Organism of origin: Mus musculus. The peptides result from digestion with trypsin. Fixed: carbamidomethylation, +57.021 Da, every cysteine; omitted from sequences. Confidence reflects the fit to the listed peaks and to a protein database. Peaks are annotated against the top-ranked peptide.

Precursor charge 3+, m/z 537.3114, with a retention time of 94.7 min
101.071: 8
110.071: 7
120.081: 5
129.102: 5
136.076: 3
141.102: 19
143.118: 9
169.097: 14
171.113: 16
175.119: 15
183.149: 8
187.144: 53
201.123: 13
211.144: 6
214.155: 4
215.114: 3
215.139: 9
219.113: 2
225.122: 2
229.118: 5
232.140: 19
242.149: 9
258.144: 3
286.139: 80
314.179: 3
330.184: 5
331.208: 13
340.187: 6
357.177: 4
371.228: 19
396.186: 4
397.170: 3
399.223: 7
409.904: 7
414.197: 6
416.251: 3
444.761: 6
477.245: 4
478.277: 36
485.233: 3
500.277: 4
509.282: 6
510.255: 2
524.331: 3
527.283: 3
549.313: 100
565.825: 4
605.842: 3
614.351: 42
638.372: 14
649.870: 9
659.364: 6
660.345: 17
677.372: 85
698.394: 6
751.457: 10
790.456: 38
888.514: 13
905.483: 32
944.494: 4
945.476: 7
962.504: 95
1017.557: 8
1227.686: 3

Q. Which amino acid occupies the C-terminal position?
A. Arginine, symbol R.

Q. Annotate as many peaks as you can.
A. y(1)+ +R at 175.119, y(4)+ +LHV at 524.331, y(5)+ +N at 638.372, y(6)+ +I at 751.457, y(7)+ +H at 888.514, y(7)++ at 444.761, y(8)+ +E at 1017.557, y(8)++ at 509.282, y(9)++ +L at 565.825, y(10)+ +P at 1227.686, y(10)++ at 614.351, y(11)++ +A at 649.870, y(12)++ +P at 698.394, b(2)+ +TL at 215.139, y(8)-H2O++ at 500.277, y(10)-NH3++ at 605.842, a(2)+ at 187.144, int. PLE at 340.187, int. PLEH at 477.245, imm H at 110.071

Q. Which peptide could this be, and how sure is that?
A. TLPAPLEHINLHVR, secure, 99%
Probable co-eluting peptide: IGDLQAFVGR (2+), giving b(2)+ at 171.113, y(2)+ at 232.140, b(3)+ at 286.139, y(3)+ at 331.208, b(4)+ at 399.223, y(4)+ at 478.277, b(5)+ at 527.283, y(5)+ at 549.313, y(6)+ at 677.372, y(7)+ at 790.456, y(8)+ at 905.483, y(9)+ at 962.504